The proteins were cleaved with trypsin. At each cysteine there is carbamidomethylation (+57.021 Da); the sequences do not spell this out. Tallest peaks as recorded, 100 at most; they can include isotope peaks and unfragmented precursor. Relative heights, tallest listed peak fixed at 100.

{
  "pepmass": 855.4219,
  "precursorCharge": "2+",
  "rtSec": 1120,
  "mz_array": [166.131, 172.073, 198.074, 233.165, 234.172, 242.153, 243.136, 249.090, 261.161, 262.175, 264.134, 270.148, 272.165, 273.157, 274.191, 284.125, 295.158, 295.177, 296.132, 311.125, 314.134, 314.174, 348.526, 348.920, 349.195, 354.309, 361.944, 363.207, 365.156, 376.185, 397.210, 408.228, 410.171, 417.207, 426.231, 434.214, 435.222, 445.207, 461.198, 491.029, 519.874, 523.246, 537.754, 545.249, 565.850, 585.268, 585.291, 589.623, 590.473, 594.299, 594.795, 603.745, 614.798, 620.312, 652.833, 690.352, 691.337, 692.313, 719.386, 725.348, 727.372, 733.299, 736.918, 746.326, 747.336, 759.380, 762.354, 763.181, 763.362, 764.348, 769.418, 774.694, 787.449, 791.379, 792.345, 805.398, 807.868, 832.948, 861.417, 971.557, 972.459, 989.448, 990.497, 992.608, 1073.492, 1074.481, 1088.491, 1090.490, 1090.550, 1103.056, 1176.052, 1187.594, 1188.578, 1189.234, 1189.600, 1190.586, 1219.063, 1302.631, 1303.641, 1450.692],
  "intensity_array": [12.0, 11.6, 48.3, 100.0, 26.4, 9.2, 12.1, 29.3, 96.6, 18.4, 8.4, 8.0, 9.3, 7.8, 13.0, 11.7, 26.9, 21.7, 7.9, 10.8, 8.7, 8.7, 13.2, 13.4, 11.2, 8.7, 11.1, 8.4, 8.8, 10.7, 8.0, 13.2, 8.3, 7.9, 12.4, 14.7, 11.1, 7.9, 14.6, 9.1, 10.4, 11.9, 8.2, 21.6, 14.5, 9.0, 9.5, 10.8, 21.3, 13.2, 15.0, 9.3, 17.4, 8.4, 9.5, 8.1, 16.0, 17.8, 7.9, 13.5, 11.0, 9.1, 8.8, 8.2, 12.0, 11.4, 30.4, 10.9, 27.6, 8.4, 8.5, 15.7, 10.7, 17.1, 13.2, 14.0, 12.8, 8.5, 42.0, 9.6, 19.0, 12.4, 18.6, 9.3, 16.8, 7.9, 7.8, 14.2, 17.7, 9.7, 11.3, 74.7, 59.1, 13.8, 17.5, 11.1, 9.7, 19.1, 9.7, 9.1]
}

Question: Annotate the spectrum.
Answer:
m/z 274.191: y2 +RV
m/z 434.214: y3 +C
m/z 762.354: y6 +AEQ
m/z 861.417: y7 +V
m/z 1090.550: y9 +TQ
m/z 1187.594: y10 +P
m/z 594.299: y10²⁺
m/z 1302.631: y11 +D
m/z 725.348: y12²⁺ +F
m/z 261.161: b2 +LF
m/z 408.228: b3 +F
m/z 523.246: b4 +D
m/z 620.312: b5 +P
m/z 545.249: y4-NH3
m/z 972.459: y8-NH3
m/z 1073.492: y9-NH3
m/z 585.291: y10-H2O²⁺
m/z 233.165: a2
m/z 314.134: int(DPT)
m/z 410.171: int(FFD)
m/z 594.795: y10²⁺ iso1
m/z 763.362: y6 iso1
m/z 1303.641: y11 iso1

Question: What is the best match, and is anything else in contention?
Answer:
  LFFDPTQVAEQCRV (very strong, 99%)